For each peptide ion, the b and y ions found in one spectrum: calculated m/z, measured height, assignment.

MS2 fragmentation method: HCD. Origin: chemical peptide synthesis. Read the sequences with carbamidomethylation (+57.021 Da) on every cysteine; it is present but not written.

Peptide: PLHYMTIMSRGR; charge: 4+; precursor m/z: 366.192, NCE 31
<pre>
[130.085 36] "y3+++"
[174.605 3] "b3++"
[175.119 45] "y1"
[211.144 13] "b2"
[232.140 6] "y2"
[303.661 24] "y5++"
[348.203 53] "b3"
[360.203 39] "y6++"
[410.727 100] "y7++"
[417.874 23] "y10+++"
[475.274 5] "y4"
[476.247 55] "y8++"
[511.266 11] "b4"
[557.778 57] "y9++"
[606.314 12] "y5"
</pre>

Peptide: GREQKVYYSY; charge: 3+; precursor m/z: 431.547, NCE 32
<pre>
[182.081 100] "y1"
[214.130 4] "b2"
[269.113 22] "y2"
[343.172 7] "b3"
[349.701 11] "b6++"
[411.705 2] "y6++"
[431.233 21] "b7++"
[471.231 22] "b4"
[512.764 3] "b8++"
[599.326 22] "b5"
[698.394 13] "b6"
[861.458 7] "b7"
</pre>

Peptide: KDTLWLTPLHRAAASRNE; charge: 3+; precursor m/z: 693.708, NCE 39
<pre>
[148.060 60] "y1"
[244.129 75] "b2"
[345.177 18] "b3"
[418.204 16] "y3"
[458.261 13] "b4"
[505.237 8] "y4"
[506.258 11] "y9++"
[576.274 15] "y5"
[611.326 63] "y11++"
[644.340 10] "b5"
[647.311 11] "y6"
[661.850 58] "y12++"
[718.392 100] "y13++"
[811.432 100] "y14++"
[867.974 29] "y15++"
[918.497 44] "y16++"
[976.011 33] "y17++"
</pre>

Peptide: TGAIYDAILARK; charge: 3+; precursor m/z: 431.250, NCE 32
<pre>
[147.113 5] "y1"
[159.076 52] "b2"
[230.114 28] "b3"
[244.171 7] "y4++"
[300.713 3] "y5++"
[303.214 6] "y2"
[336.232 8] "y6++"
[343.198 6] "b4"
[374.251 36] "y3"
[393.745 7] "y7++"
[475.277 30] "y8++"
[487.335 100] "y4"
[506.261 3] "b5"
[531.819 9] "y9++"
[567.338 4] "y10++"
[595.848 7] "y11++"
[600.419 34] "y5"
[621.288 5] "b6"
[671.456 45] "y6"
[692.325 3] "b7"
[786.483 52] "y7"
[805.409 1] "b8"
[949.547 42] "y8"
[1062.631 2] "y9"
</pre>

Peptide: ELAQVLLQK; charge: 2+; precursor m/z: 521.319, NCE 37
<pre>
[147.113 50] "y1"
[243.134 52] "b2"
[251.173 3] "y4++"
[275.171 77] "y2"
[300.708 1] "y5++"
[314.171 5] "b3"
[364.737 1] "y6++"
[388.255 100] "y3"
[442.230 4] "b4"
[501.340 83] "y4"
[541.298 3] "b5"
[600.408 67] "y5"
[654.382 1] "b6"
[728.466 17] "y6"
[799.504 43] "y7"
[912.588 1] "y8"
</pre>

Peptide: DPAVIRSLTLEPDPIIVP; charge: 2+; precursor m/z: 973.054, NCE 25
<pre>
[116.071 16] "y1"
[213.087 6] "b2"
[215.139 34] "y2"
[284.124 6] "b3"
[328.223 3] "y3"
[383.193 9] "b4"
[496.277 2] "b5"
[538.360 6] "y5"
[598.338 9] "b11++"
[646.864 2] "b12++"
[652.378 6] "b6"
[704.378 12] "b13++"
[739.410 2] "b7"
[750.440 11] "y7"
[752.904 55] "b14++"
[809.446 93] "b15++"
[852.494 27] "b8"
[865.988 83] "b16++"
[879.482 21] "y8"
[915.522 47] "b17++"
[915.540 47] "y17++"
[953.541 14] "b9"
[1066.625 84] "b10"
[1195.668 100] "b11"
[1292.721 4] "b12"
[1293.730 2] "y12"
[1407.748 28] "b13"
[1617.885 12] "b15"
[1730.969 14] "b16"
[1830.037 2] "b17"
[1830.073 2] "y17"
</pre>

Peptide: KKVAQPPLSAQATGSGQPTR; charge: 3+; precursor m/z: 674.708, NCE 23
<pre>
[129.102 6] "b2++"
[175.119 5] "y1"
[351.680 2] "y7++"
[356.266 2] "b3"
[373.219 25] "y3"
[402.204 15] "y8++"
[431.779 6] "b8++"
[437.723 8] "y9++"
[475.295 13] "b9++"
[501.278 4] "y4"
[501.752 13] "y10++"
[510.814 28] "b10++"
[537.270 4] "y11++"
[555.361 43] "b5"
[558.299 25] "y5"
[574.843 72] "b11++"
[610.362 100] "b12++"
[645.331 22] "y6"
[660.885 78] "b13++"
[685.855 4] "y14++"
[689.396 21] "b14++"
[702.353 83] "y7"
[732.912 21] "b15++"
[734.381 84] "y15++"
[761.423 5] "b16++"
[803.401 86] "y8"
[825.452 31] "b17++"
[862.551 8] "b8"
[874.438 62] "y9"
[949.583 7] "b9"
[1002.496 14] "y10"
[1020.620 15] "b10"
[1073.533 4] "y11"
[1148.679 6] "b11"
[1160.565 6] "y12"
[1219.716 4] "b12"
</pre>

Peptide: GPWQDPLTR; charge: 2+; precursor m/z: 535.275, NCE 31
<pre>
[155.081 27] "b2"
[175.119 5] "y1"
[243.655 1] "y4++"
[276.167 3] "y2"
[301.169 1] "y5++"
[341.161 17] "b3"
[389.251 2] "y3"
[458.238 2] "y7++"
[469.219 4] "b4"
[486.303 100] "y4"
[506.764 13] "y8++"
[584.246 5] "b5"
[601.330 34] "y5"
[729.389 47] "y6"
[794.383 1] "b7"
[895.431 1] "b8"
[915.468 39] "y7"
</pre>

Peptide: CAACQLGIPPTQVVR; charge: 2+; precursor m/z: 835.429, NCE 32
<pre>
[175.119 6] "y1"
[232.075 7] "b2"
[303.112 12] "b3"
[463.143 3] "b4"
[699.415 2] "y6"
[796.468 100] "y7"
[909.552 3] "y8"
[966.573 30] "y9"
[1079.657 14] "y10"
[1207.716 6] "y11"
[1367.746 4] "y12"
</pre>